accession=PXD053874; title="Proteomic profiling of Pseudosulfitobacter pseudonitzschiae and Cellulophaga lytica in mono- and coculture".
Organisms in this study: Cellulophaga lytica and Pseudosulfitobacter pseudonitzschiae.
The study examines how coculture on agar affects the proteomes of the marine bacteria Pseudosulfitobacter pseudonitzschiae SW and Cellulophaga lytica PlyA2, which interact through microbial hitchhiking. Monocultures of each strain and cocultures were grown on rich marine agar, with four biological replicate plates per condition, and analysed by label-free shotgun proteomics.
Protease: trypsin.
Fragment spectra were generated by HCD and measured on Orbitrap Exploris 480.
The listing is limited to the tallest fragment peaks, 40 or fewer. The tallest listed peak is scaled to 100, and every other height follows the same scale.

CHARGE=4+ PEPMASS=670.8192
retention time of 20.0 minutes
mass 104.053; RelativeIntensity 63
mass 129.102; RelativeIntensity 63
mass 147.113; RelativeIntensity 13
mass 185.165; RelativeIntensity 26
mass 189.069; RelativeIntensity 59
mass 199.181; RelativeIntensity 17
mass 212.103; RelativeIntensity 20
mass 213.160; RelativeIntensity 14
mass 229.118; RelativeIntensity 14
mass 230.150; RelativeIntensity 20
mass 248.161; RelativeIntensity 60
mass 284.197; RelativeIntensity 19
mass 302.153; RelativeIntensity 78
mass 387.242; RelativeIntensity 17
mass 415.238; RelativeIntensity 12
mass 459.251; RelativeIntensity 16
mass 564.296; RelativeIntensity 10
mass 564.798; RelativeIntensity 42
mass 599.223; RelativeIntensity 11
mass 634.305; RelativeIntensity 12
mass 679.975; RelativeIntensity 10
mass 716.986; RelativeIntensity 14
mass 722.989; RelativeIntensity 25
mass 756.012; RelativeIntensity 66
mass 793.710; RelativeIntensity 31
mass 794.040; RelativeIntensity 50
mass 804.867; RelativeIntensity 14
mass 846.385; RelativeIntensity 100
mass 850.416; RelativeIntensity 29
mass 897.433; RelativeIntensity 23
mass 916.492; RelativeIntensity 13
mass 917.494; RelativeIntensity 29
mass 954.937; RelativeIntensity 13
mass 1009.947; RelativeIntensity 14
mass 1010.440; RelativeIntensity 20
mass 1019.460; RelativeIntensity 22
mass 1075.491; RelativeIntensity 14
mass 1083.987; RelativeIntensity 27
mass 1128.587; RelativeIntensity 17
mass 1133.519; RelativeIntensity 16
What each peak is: 147.113 -> y1, 248.161 -> y2, 634.305 -> y6, 846.385 -> y8, 804.867 -> y15++, 897.433 -> y17++, 954.937 -> y18++, 1019.460 -> y19++, 679.975 -> y19+++, 1083.987 -> y20++, 722.989 -> y20+++, 1133.519 -> y21++, 756.012 -> y21+++, 793.710 -> y22+++, 850.416 -> y24+++, 189.069 -> b2, 302.153 -> b3, 415.238 -> b4, 129.102 -> y1-H2O, 230.150 -> y2-H2O, 387.242 -> a4, 185.165 -> internal-IV-CO, 213.160 -> internal-IV, 229.118 -> internal-VE, 284.197 -> internal-GLI, 104.053 -> imm. M, 794.040 -> y22+++ isotope
Candidate: MGLIVEEDGKTDTSETKPDAAEDTK (prob. 99%)
Elemental formula: C110H182N28O47S
Theoretical neutral mass: 2679.2433 Da
Mass error: +1.6 ppm
Explained intensity: 79%
Protein match: CBS domain containing protein (Celly_1565, F0R9Q7)
Protein positions: 363-387
Species: Cellulophaga lytica
Precursor neutral mass: 2679.248 Da